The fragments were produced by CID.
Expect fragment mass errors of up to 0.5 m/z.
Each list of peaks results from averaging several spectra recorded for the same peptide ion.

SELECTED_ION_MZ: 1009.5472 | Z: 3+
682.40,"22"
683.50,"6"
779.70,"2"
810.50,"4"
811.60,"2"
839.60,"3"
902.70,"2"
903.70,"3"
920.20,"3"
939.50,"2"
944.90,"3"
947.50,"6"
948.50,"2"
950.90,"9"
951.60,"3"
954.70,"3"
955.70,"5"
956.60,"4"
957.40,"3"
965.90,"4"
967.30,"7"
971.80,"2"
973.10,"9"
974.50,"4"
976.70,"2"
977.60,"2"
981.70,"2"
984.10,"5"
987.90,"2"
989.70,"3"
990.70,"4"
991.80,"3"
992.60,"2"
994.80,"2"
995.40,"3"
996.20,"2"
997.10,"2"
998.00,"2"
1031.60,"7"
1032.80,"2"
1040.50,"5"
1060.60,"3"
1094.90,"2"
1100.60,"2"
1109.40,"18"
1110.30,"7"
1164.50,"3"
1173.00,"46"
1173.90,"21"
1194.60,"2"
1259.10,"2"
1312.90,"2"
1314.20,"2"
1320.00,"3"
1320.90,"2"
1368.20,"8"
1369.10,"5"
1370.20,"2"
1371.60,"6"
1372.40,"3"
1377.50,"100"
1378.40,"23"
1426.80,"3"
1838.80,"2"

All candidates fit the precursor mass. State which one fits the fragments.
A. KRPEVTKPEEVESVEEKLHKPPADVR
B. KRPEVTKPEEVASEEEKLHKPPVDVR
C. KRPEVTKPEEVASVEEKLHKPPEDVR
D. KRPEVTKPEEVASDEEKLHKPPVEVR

Final answer: B, KRPEVTKPEEVASEEEKLHKPPVDVR. The counts of b and y ions that match are 11 for A, 19 for B, 11 for C and 11 for D.

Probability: 0.99
Fragment matches: 682.40 [y6] | 683.50 [y6 13C] | 810.50 [y7] | 811.60 [y7 13C] | 839.60 [b7] | 920.20 [b16^2+] | 947.50 [y8] | 948.50 [y8 13C] | 981.70 [y17^2+] | 984.10 [b17^2+] | 1040.50 [b18^2+] | 1060.60 [y9] | 1109.40 [b19^2+] | 1173.00 [b20^2+] | 1194.60 [b10] | 1320.00 [b23^2+] | 1368.20 [b24-H2O^2+] | 1377.50 [b24^2+] | 1426.80 [b25^2+] | 1838.80 [b16]